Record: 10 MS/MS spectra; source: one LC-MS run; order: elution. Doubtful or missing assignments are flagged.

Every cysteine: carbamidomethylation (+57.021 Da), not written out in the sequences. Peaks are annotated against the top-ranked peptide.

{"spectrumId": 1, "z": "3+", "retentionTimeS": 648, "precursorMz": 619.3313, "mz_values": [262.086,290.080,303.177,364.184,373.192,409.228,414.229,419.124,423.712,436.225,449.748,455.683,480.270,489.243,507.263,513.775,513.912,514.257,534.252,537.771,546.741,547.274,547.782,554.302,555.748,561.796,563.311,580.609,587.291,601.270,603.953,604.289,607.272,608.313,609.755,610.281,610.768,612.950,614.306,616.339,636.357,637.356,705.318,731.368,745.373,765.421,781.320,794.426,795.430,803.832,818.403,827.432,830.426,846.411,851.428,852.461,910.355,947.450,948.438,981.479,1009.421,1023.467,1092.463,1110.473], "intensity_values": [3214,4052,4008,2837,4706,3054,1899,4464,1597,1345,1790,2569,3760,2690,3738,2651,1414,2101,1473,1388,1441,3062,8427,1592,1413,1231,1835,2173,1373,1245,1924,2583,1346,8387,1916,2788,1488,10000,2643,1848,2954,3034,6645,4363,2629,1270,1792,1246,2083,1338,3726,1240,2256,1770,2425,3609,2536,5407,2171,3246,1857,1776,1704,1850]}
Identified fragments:
303.177: y2
414.229: b7(2+)
449.748: b8(2+)
513.775: b9(2+)
554.302: b10-H2O(2+)
563.311: b10(2+)
616.339: y5
731.368: y6
830.426: y7
Sequence: MRKPADKAQVDAELQR 90%
Theoretical neutral mass: 1854.9734 Da
Taxon: Myxococcus xanthus
Likely interfering peptide: DAEHRGDEVTHTAFNR (3+), giving y3 436.225, y4 507.263, y5 608.313, y6 745.373, b7 781.320, b8 910.355, b10 1110.473

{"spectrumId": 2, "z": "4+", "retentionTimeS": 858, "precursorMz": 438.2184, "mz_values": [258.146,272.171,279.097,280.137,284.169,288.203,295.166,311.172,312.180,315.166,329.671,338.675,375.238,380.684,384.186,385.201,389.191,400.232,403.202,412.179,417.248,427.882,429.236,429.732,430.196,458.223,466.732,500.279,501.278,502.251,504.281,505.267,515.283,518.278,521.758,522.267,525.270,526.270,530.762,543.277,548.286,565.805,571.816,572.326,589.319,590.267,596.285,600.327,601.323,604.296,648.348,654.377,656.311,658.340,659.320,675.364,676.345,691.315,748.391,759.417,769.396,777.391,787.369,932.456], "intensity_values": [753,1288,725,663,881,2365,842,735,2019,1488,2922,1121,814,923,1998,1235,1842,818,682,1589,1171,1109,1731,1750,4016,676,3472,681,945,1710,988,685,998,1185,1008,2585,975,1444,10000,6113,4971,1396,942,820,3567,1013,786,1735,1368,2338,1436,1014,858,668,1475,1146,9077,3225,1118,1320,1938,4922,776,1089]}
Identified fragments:
284.169: y2
315.166: b3
385.201: y6(2+)
403.202: y10(3+)
412.179: b4-H2O
430.196: b4
458.223: y7-NH3(2+)
466.732: y7(2+)
502.251: y8(2+)
515.283: a5
521.758: y9-H2O(2+)
525.270: b5-H2O
526.270: y4
530.762: y9(2+)
543.277: b5
604.296: y10(2+)
769.396: y6
932.456: y7
Sequence: KADDLFGAYDKNQHK 99%
Theoretical neutral mass: 1748.8482 Da
Taxon: Myxococcus xanthus

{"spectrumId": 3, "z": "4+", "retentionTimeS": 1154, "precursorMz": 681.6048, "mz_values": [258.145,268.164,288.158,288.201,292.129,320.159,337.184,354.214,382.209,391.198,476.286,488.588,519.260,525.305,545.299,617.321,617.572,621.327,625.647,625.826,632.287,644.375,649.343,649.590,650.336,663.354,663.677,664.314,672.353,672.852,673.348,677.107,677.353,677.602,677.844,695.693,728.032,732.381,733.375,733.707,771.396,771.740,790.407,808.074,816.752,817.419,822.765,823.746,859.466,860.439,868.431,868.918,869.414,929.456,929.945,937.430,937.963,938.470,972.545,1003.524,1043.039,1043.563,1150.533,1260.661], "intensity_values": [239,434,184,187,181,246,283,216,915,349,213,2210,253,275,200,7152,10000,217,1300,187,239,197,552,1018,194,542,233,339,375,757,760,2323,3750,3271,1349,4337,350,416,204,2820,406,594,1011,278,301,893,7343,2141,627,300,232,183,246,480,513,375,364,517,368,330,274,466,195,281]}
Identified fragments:
258.145: b2
268.164: int PGI
288.158: y7(3+)
292.129: int AGY
337.184: b3-H2O
382.209: int PGIN
488.588: y13(3+)
525.305: b5
617.321: y24(4+)
617.572: y24(4+)+i
621.327: b19(3+)
625.647: y18(3+)
625.826: y11(2+)
649.343: y25(4+)
649.590: y25(4+)+i
650.336: b14-H2O(2+)
663.354: y19(3+)
673.348: b20(3+)
677.107: prec-H2O(4+)
677.353: prec-NH3(4+)
677.602: prec-NH3(4+)+i
695.693: y20(3+)
732.381: y13(2+)
733.707: y21(3+)
771.396: y22(3+)
790.407: y23(3+)
822.765: y24(3+)
929.456: y18-NH3(2+)
937.963: y18(2+)
938.470: y18(2+)+i
1043.039: y20(2+)
1260.661: b13
Sequence: EKPGINPLPAGADGRPAGYREFGTPR 90%
Theoretical neutral mass: 2722.3939 Da
Taxon: Myxococcus xanthus

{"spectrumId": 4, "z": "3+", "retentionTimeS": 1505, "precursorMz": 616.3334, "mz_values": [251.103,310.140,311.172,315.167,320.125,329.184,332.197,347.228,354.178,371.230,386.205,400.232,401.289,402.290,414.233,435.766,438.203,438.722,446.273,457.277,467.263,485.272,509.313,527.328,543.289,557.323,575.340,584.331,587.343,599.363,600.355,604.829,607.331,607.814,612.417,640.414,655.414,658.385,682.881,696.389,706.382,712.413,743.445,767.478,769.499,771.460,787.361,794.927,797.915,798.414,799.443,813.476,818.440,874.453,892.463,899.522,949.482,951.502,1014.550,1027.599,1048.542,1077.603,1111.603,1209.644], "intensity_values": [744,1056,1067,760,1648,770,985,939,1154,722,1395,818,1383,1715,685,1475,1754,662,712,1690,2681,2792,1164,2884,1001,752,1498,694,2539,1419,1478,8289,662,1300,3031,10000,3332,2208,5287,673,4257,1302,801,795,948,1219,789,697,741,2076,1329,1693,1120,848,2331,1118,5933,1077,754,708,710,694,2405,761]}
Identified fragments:
347.228: y3
400.232: b8(2+)
557.323: y5-H2O
575.340: y5
706.382: y6
712.413: b7
771.460: a8
799.443: b8
874.453: y7-H2O
892.463: y7
949.482: y8
1048.542: y9
Sequence: MKKPAVGSVGWMDLTVK 90%
Theoretical neutral mass: 1845.9845 Da
Taxon: Myxococcus xanthus

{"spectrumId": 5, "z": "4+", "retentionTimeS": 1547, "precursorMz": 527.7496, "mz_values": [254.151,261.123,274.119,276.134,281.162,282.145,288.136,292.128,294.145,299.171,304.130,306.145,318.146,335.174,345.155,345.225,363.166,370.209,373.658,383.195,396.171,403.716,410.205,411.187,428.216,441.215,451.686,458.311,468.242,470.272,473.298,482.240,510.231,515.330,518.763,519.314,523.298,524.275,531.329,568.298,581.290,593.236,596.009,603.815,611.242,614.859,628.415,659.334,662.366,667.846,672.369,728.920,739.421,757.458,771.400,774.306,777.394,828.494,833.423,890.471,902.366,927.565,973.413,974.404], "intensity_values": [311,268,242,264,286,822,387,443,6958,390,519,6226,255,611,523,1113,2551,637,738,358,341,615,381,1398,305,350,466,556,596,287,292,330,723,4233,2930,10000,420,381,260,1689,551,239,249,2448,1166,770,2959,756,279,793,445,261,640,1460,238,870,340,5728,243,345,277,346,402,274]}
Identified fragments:
403.716: y7(2+)
451.686: b8(2+)
468.242: y8(2+)
473.298: y4
518.763: y9(2+)
568.298: y10(2+)
593.236: b6-H2O
603.815: y11(2+)
611.242: b6
659.334: y12-NH3(2+)
667.846: y12(2+)
774.306: b7
902.366: b8
Sequence: TGHEDAYQAVTEAFDAARR 90%
Theoretical neutral mass: 2106.9719 Da
Taxon: Myxococcus xanthus

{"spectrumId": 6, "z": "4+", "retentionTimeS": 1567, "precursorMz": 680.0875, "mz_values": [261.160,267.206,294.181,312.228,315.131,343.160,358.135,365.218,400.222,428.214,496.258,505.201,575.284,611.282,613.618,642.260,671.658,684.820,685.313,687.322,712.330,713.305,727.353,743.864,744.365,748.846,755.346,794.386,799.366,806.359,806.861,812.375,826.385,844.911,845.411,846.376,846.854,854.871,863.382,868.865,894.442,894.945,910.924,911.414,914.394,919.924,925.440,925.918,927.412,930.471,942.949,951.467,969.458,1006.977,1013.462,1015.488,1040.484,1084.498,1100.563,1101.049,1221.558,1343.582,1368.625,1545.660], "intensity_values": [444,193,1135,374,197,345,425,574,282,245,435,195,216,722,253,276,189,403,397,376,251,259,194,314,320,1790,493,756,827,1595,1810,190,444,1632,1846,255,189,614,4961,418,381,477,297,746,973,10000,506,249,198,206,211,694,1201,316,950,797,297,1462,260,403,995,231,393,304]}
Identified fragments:
261.160: b2
315.131: int GAEG
428.214: int EGIQ
575.284: b6
687.322: y11(2+)
743.864: y12(2+)
744.365: y12(2+)+i
794.386: y13(2+)
844.911: y14(2+)
845.411: y14(2+)+i
894.442: y15(2+)
894.945: y15(2+)+i
930.471: b9
942.949: y16-NH3(2+)
951.467: y16(2+)
1006.977: y17-NH3(2+)
1015.488: y17(2+)
Sequence: FIGAEGIQNVTTLSDYKDREFGEK 90%
Theoretical neutral mass: 2716.3344 Da
Taxon: Myxococcus xanthus
Likely interfering peptide: VVINDGAFHAVDSSEMAFK (3+), giving y2 294.181, b3 312.228, y3 365.218, y4 496.258, y6 712.330, y7 799.366, y8 914.394, y9 1013.462, y10 1084.498, y11 1221.558, y12 1368.625

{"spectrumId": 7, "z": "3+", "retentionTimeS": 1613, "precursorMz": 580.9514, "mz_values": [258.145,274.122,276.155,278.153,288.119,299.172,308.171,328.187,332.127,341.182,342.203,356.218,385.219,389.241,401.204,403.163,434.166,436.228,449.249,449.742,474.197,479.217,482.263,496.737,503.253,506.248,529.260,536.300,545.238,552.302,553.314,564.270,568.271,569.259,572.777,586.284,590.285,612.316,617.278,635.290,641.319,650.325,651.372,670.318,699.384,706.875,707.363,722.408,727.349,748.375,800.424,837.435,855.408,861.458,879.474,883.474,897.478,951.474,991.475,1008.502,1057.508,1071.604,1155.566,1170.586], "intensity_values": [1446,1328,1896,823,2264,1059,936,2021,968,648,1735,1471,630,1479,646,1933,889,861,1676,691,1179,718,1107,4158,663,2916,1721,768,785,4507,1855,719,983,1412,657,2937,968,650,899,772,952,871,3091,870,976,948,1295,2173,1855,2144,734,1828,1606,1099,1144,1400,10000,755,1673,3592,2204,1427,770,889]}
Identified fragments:
258.145: y2-H2O
276.155: y2
288.119: b3
299.172: int ALN
389.241: y3
401.204: b4
434.166: int FGND
552.302: y4
568.271: b6-H2O
569.259: b6-NH3
586.284: b6
651.372: y5
722.408: y6
837.435: y7
951.474: y8
991.475: y9-NH3
1008.502: y9
1155.566: y10
Sequence: SEALNAFGNDAVYIEK 99%
Theoretical neutral mass: 1739.8366 Da
Taxon: Myxococcus xanthus

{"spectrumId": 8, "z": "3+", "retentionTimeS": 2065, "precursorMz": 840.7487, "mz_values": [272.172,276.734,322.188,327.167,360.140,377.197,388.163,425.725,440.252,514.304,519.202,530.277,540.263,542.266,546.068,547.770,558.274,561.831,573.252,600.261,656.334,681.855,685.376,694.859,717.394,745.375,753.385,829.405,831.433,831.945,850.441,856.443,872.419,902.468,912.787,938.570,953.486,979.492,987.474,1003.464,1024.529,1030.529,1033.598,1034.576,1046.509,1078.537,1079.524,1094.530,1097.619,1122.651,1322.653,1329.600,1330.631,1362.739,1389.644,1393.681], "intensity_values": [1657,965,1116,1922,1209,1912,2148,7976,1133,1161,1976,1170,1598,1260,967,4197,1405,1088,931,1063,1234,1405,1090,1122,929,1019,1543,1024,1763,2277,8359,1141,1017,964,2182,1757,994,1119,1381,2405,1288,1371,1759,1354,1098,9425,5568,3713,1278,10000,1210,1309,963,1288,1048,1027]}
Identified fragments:
272.172: y2
327.167: int PSAA
377.197: y7(2+)
425.725: y8(2+)
440.252: int PSAAI
542.266: y5-NH3
656.334: y6
753.385: y7
850.441: y8
872.419: b9
1003.464: b10
1078.537: y10
1329.600: b14
Sequence: SAM[Oxidation]PALDLGMPSAAIPMPPPSAEPR 55% / SAMPALDLGMPSAAIPM[Oxidation]PPPSAEPR 30% / SAMPALDLGM[Oxidation]PSAAIPMPPPSAEPR 5%
Taxon: Myxococcus xanthus

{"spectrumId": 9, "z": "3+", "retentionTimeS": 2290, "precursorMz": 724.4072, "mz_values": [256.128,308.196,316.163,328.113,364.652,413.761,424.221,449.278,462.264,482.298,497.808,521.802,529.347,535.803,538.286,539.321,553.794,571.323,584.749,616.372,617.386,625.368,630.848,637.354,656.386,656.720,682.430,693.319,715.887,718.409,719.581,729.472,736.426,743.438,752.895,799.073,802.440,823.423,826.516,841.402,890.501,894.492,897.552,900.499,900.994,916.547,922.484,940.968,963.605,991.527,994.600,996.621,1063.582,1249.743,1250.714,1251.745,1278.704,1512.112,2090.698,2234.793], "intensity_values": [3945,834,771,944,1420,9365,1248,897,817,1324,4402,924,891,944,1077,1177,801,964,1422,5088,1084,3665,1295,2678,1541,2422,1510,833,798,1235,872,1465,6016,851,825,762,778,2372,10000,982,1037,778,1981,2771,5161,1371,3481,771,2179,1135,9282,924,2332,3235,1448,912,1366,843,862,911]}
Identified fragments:
256.128: a3
308.196: int PPL
413.761: y8(2+)
424.221: int PGTPA
449.278: y9(2+)
482.298: int PLSAL
497.808: y10(2+)
529.347: y5
538.286: int PPLTE
539.321: y11-H2O(2+)
616.372: y6
625.368: y13(2+)
637.354: int PPLTEV
718.409: prec-H2O(3+)
729.472: y7
823.423: b8
826.516: y8
894.492: a9
897.552: y9
922.484: b9
994.600: y10
1249.743: y13
Sequence: DAPPLTEVVPGTPAPLSALVAR 90%
Theoretical neutral mass: 2170.1998 Da
Taxon: Myxococcus xanthus

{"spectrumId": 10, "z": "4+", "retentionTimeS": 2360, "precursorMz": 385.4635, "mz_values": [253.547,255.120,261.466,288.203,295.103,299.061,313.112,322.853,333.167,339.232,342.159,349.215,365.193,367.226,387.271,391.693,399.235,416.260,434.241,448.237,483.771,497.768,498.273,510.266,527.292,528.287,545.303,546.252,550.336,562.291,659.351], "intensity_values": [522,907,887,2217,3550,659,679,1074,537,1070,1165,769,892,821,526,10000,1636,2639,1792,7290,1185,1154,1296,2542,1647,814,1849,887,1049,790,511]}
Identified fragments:
261.466: b6(3+)
288.203: y2
391.693: b6(2+)
399.235: y3-NH3
416.260: y3
448.237: b7(2+)
497.768: b8(2+)
498.273: b8(2+)+i
527.292: y4-H2O
545.303: y4
546.252: int HRHD
562.291: b9(2+)
Sequence: VHHRHDLVEQLR 90%
Theoretical neutral mass: 1537.8226 Da
Taxon: Myxococcus xanthus

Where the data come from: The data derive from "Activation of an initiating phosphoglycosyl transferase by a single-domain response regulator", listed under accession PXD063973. In terms of species, the sample is from Myxococcus xanthus DK 1622. Experimental condition: strain: DK1622 background; material: cells. Enzyme: trypsin. Fragment spectra were generated by HCD and measured on Orbitrap Exploris 480.